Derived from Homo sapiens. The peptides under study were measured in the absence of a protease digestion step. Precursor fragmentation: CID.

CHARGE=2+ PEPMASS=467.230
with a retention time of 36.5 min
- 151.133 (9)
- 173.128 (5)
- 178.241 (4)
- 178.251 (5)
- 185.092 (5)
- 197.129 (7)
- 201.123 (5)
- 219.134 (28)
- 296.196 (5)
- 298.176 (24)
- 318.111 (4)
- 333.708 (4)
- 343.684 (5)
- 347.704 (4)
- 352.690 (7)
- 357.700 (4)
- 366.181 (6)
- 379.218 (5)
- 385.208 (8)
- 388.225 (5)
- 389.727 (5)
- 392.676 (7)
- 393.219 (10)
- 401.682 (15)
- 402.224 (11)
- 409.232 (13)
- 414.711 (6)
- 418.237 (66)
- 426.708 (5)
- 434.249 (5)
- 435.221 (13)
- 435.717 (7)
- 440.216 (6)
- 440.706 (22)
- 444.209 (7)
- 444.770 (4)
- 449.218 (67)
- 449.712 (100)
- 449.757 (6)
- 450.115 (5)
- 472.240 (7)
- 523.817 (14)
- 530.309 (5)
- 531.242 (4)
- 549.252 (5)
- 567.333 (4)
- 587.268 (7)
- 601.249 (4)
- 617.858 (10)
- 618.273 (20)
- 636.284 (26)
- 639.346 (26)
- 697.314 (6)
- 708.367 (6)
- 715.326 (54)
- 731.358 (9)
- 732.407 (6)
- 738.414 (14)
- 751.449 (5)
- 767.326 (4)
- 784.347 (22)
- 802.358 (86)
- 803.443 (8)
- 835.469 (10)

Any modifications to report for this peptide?
No, nothing to report.

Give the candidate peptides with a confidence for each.
SPISSDQSL, 0.99

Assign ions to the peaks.
219.134 y2; 549.252 y5; 636.284 y6; 185.092 b2; 298.176 b3; 385.208 b4; 472.240 b5; 587.268 b6; 715.326 b7; 802.358 b8; 201.123 y2-H2O; 444.209 y4-H2O; 531.242 y5-H2O; 618.273 y6-H2O; 731.358 y7-H2O; 697.314 b7-H2O; 784.347 b8-H2O
Probably co-isolated: VPVPHTTAL (2+, m/z 467.77): 197.129 b2; 296.196 b3; 530.309 b5; 639.346 y6; 732.407 b7; 738.414 y7; 803.443 b8; 835.469 y8